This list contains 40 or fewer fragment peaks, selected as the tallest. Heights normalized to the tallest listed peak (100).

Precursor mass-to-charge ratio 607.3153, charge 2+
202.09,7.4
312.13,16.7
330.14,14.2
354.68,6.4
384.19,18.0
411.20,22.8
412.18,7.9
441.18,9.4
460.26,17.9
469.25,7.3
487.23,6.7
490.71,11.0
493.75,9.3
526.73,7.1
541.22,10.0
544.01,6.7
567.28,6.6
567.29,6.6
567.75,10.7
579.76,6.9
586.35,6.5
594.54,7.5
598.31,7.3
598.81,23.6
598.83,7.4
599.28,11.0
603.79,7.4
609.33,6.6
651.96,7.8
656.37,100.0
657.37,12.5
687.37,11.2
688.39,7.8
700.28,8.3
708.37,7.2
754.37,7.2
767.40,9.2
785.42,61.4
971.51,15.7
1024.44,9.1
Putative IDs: {"[+57.0215]-ANSVEPVPSTR": "70%"}
Neutral mass: 1212.616 Da
Ions assigned: 312.13 = b3-H2O | 330.14 = b3 | 411.20 = b4-H2O | 412.18 = b4-NH3 | 541.22 = b5-NH3 | 598.31 = precursor-H2O^2 | 598.81 = precursor-NH3^2 | 656.37 = y6 | 754.37 = b7 | 767.40 = y7-H2O | 785.42 = y7 | 971.51 = y9

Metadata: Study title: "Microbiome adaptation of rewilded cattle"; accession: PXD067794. The biological source of the sample is Bos taurus. Conditions of this sample: material: feces; setting: rewilded free-ranging herd, forest and coastal foraging; extract: microbial cell protein, in-gel tryptic digest. Protease used: trypsin. What were the spectra measured on? timsTOF Pro.